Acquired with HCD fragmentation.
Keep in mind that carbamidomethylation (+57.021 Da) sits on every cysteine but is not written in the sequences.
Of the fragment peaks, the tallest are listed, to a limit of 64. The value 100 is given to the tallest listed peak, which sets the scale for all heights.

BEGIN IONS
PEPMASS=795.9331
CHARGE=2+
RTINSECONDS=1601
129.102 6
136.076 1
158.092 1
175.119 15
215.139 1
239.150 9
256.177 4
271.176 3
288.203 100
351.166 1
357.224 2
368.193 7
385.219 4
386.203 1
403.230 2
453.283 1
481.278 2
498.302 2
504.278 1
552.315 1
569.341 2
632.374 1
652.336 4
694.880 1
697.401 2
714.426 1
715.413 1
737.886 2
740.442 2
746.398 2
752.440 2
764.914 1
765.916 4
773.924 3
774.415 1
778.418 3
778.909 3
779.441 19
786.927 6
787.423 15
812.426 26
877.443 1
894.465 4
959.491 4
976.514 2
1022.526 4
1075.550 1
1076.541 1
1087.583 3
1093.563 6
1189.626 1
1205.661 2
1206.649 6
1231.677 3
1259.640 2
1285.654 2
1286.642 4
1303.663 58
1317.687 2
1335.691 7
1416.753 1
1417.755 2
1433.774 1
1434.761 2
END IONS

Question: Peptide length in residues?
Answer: A total of 13 residues.

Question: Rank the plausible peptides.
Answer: {"VREIAQDFKTDLR": "almost certain, 99%"}

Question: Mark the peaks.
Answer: 175.119 (y1 +R); 288.203 (y2 +L); 403.230 (y3 +D); 504.278 (y4 +T); 632.374 (y5 +K); 779.441 (y6 +F); 894.465 (y7 +D); 1022.526 (y8 +Q); 1093.563 (y9 +A); 1206.649 (y10 +I); 1335.691 (y11 +E); 746.398 (y12++ +R); 256.177 (b2 +VR); 385.219 (b3 +E); 498.302 (b4 +I); 569.341 (b5 +A); 697.401 (b6 +Q); 812.426 (b7 +D); 959.491 (b8 +F); 1087.583 (b9 +K); 1303.663 (b11 +TD); 652.336 (b11++); 1416.753 (b12 +L); 158.092 (y1-NH3); 271.176 (y2-NH3); 386.203 (y3-NH3); 877.443 (y7-NH3); 1075.550 (y9-H2O); 1076.541 (y9-NH3); 1189.626 (y10-NH3); 1317.687 (y11-H2O); 737.886 (y12-NH3++); 239.150 (b2-NH3); 368.193 (b3-NH3); 481.278 (b4-NH3); 552.315 (b5-NH3); 1285.654 (b11-H2O); 1286.642 (b11-NH3); 357.224 (a3); 786.927 (parent-H2O++); 787.423 (parent-NH3++); 1417.755 (b12 iso1)

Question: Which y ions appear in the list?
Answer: y1, y2, y3, y4, y5, y6, y7, y8, y9, y10, y11 and y12.

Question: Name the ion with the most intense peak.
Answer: mz=288.203; ion=y2; description=the last 2 residues (LR), charge 1+

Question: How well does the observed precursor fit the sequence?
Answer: The expected m/z is 795.9336, making the error -0.6 ppm.